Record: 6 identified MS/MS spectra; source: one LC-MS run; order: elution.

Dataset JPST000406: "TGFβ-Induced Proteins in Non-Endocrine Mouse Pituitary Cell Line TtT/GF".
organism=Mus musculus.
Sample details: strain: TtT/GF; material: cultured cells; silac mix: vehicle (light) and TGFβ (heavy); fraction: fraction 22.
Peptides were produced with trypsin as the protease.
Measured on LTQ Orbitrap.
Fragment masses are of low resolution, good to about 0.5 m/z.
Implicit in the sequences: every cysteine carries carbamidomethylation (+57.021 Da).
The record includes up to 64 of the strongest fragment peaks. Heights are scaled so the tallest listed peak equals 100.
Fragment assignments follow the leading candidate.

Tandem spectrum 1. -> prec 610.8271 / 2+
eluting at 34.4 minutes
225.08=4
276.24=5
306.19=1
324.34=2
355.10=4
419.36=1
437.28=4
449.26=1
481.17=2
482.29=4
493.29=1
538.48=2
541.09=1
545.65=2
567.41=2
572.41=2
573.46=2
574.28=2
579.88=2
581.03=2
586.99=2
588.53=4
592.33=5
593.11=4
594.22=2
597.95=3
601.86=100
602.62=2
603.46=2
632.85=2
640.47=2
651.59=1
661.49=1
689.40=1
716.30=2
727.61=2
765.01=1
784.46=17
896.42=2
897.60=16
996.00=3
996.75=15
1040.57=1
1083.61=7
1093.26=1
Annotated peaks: 727.61 is y6, 784.46 is y7, 897.60 is y8, 996.75 is y9, 1083.61 is y10, 225.08 is b2, 324.34 is b3, 437.28 is b4, 276.24 is y2-H2O, 601.86 is prec-H2O++
Top hit: HSVIGSSCVIR[Label:13C(6)]
Match confidence: high
Molecular formula: C44[13C]6H87N17O16S
From protein: Translation initiation factor eIF2B subunit gamma (Eif2b3, B1AUN2)
Taxon: Mus musculus
Order not fixed by the main ion series: S6-R11

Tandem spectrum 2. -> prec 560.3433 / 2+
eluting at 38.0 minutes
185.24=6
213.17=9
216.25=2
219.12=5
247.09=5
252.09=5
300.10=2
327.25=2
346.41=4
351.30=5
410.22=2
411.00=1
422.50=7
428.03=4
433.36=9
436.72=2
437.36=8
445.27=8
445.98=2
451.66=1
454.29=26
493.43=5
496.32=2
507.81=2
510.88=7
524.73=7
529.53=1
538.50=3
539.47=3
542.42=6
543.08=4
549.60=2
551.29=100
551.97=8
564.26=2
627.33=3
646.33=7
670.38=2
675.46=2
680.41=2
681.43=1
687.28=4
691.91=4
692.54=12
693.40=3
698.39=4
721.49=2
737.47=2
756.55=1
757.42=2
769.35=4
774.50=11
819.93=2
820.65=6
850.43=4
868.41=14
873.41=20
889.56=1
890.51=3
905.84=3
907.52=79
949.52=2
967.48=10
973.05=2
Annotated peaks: 252.09 is y2, 351.30 is y3, 422.50 is y4, 493.43 is y5, 692.54 is y7, 820.65 is y8, 907.52 is y9, 454.29 is y9++, 510.88 is y10++, 213.17 is b2, 627.33 is b6, 698.39 is b7, 769.35 is b8, 868.41 is b9, 967.48 is b10, 890.51 is y9-NH3, 445.27 is y9-H2O++, 410.22 is b4-H2O, 850.43 is b9-H2O, 185.24 is a2, 670.38 is a7, 551.29 is prec-H2O++, 693.40 is y7 isotope
Top hit: VLSQQAAAVVK[Label:13C(6)]
Match confidence: high
Molecular formula: C43[13C]6H88N14O15
From protein: Adenylosuccinate lyase (Adsl, P54822)
Taxon: Mus musculus
Order not fixed by the main ion series: Q5-A6

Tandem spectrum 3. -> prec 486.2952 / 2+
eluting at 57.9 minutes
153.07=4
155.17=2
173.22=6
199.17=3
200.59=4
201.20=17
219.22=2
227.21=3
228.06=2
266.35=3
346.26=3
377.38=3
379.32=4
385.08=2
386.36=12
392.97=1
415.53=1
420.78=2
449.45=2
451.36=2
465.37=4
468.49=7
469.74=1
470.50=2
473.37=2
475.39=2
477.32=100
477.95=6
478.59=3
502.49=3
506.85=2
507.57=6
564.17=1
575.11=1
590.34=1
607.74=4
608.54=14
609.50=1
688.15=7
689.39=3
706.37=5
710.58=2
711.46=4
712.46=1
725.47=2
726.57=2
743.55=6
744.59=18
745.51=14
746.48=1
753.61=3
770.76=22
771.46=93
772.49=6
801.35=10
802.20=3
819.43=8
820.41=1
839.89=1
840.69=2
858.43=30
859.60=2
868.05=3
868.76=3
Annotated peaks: 153.07 is y1, 266.35 is y2, 379.32 is y3, 608.54 is y5, 771.46 is y6, 386.36 is y6++, 858.43 is y7, 201.20 is b2, 465.37 is b4, 706.37 is b6, 819.43 is b7, 753.61 is y6-H2O, 346.26 is b3-H2O, 801.35 is b7-H2O, 173.22 is a2, 477.32 is prec-H2O++, 609.50 is y5 isotope, 772.49 is y6 isotope, 802.20 is b7-H2O isotope, 820.41 is b7 isotope, 859.60 is y7 isotope
Top hit: LSYTQLLK[Label:13C(6)]
Match confidence: high
Molecular formula: C39[13C]6H76N10O13
From protein: Plectin (Plec, Q9QXS1)
Taxon: Mus musculus
Order not fixed by the main ion series: none

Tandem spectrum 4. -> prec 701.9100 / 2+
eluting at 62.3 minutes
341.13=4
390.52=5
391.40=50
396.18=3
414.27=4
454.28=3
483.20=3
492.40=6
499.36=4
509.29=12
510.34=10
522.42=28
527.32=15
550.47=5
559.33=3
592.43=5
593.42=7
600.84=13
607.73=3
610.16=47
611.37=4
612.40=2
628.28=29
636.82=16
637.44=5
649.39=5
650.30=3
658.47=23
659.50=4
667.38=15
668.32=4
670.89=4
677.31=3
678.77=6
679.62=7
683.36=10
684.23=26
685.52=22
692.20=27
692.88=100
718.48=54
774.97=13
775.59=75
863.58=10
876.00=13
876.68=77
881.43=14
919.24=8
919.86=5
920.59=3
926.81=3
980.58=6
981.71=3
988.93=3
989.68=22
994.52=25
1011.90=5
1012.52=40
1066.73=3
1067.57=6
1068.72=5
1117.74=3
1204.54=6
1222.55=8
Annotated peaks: 391.40 is y3, 522.42 is y4, 718.48 is y6, 775.59 is y7, 876.68 is y8, 989.68 is y9, 1117.74 is y10, 610.16 is y11++, 414.27 is b4, 527.32 is b5, 628.28 is b6, 685.52 is b7, 881.43 is b9, 1012.52 is b10, 1222.55 is b12, 396.18 is b4-H2O, 509.29 is b5-H2O, 667.38 is b7-H2O, 863.58 is b9-H2O, 994.52 is b10-H2O, 499.36 is a5, 692.88 is prec-H2O++
Top hit: LATQLTGPVMPIR[Label:13C(6)]
Match confidence: high
Molecular formula: C56[13C]6H109N17O17S
From protein: Large ribosomal subunit protein eL13 (Rpl13, P47963)
Taxon: Mus musculus
Order not fixed by the main ion series: L1-A2, P8-V9, P11-I12

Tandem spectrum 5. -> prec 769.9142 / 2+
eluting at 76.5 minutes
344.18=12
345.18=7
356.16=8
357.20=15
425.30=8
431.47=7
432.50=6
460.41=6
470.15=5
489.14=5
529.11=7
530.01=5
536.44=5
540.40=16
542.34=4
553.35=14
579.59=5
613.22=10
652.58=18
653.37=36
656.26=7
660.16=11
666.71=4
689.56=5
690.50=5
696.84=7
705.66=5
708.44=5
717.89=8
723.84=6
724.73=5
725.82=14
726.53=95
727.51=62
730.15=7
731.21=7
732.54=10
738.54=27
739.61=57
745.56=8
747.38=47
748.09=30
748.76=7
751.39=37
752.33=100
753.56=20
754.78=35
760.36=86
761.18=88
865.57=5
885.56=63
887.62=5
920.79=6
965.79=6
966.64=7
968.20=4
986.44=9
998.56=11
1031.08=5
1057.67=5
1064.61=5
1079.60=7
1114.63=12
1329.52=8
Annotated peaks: 425.30 is y4, 553.35 is y5, 652.58 is y6, 751.39 is y7, 865.57 is y8, 966.64 is y9, 1079.60 is y10, 540.40 is y10++, 460.41 is b5, 887.62 is b9, 986.44 is b10, 1114.63 is b11, 1329.52 is b13, 536.44 is y5-NH3, 732.54 is y14-H2O++, 656.26 is b7-H2O, 761.18 is prec-H2O++
Top hit: GMLSALTNVVQNTGK[Label:13C(6)]
Match confidence: high
Molecular formula: C58[13C]6H113N19O22S
From protein: Protein Noxp20 (Fam114a1, Q9D281)
Taxon: Mus musculus
Order not fixed by the main ion series: G1-A5, N12-T13, G14-K15

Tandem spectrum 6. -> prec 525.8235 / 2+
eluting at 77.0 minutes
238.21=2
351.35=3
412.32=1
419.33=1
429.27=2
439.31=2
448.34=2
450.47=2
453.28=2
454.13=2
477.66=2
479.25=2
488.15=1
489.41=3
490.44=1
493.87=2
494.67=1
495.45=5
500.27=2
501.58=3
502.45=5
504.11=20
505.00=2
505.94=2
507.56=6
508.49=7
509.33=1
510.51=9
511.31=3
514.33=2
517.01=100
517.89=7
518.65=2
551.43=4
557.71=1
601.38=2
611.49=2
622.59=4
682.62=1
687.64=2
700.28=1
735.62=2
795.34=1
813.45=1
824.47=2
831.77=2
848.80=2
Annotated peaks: 351.35 is y3, 551.43 is y5, 622.59 is y6, 735.62 is y7, 500.27 is b5, 601.38 is b6, 831.77 is y8-NH3, 517.01 is prec-H2O++
Top hit: MALLATVLGR[Label:13C(6)]
Match confidence: high
Molecular formula: C40[13C]6H85N13O12S
From protein: Multifunctional protein CAD (Cad, B2RQC6)
Taxon: Mus musculus
Order not fixed by the main ion series: M1-L3, L8-R10